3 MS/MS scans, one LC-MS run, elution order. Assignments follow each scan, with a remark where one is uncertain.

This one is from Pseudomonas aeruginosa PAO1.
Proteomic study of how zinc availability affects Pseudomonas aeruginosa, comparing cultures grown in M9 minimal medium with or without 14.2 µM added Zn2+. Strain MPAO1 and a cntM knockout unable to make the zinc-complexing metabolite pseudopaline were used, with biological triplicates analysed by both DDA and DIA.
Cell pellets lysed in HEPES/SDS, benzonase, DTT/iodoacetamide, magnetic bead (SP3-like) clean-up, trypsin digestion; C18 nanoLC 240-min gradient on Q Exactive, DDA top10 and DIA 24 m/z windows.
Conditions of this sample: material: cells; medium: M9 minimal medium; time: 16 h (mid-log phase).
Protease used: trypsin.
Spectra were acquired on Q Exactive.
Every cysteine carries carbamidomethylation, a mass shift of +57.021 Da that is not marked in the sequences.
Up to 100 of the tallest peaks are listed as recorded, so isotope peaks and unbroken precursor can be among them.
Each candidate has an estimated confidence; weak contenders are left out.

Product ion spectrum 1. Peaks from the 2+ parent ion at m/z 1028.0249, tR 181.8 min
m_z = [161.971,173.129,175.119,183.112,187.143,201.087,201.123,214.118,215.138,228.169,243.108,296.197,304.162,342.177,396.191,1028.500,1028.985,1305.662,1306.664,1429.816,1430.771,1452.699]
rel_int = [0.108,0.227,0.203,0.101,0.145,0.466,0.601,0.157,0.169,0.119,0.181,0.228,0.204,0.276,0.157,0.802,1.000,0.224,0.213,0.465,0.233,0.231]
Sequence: no peptide assigned
Observed mass: 2054.035 Da

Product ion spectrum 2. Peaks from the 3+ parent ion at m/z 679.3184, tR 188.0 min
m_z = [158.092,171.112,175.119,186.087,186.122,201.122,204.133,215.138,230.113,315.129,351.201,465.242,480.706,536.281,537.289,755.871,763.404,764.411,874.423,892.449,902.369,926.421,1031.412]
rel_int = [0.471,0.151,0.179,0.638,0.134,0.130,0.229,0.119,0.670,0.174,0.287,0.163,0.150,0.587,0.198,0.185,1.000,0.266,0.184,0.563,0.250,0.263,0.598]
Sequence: unidentified
Observed mass: 2034.933 Da

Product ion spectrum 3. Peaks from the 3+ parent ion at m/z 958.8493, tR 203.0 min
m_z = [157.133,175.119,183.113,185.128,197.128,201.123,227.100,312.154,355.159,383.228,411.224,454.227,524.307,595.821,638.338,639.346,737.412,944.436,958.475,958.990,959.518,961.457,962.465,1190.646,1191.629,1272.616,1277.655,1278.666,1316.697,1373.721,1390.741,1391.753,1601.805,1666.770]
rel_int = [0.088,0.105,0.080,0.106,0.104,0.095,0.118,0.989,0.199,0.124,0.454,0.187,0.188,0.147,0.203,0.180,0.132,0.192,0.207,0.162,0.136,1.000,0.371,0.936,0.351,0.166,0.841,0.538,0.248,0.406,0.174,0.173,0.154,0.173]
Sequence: TGLFDNEAIPVDVLISPEQVVTNYIK (90%)
Formula: C131H208N30O42 | Theoretical neutral mass: 2873.5062 Da | Explained intensity: 81% | Cleavages seen: 7 of 25 | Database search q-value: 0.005 | From protein: Trk system potassium uptake protein TrkA (trkA, Q9I7B0) | Observed mass: 2873.526 Da
Ion assignments: AI-CO internal (157.133), IS-H2O internal (183.113), AI internal (185.128), PV internal (197.128), IS internal (201.123), PE internal (227.100), PVD internal (312.154), PEQ internal (355.159), EAIP internal (411.224), PEQV internal (454.227), PVDVL internal (524.307), y10++ (595.821), y5 (638.338), y6 (737.412), b9-NH3 (944.436), b9 (961.457), b9 13C (962.465), y10 (1190.646), b12 (1272.616), y11 (1277.655), y11 13C (1278.666), y12-NH3 (1373.721), y12 (1390.741), y12 13C (1391.753)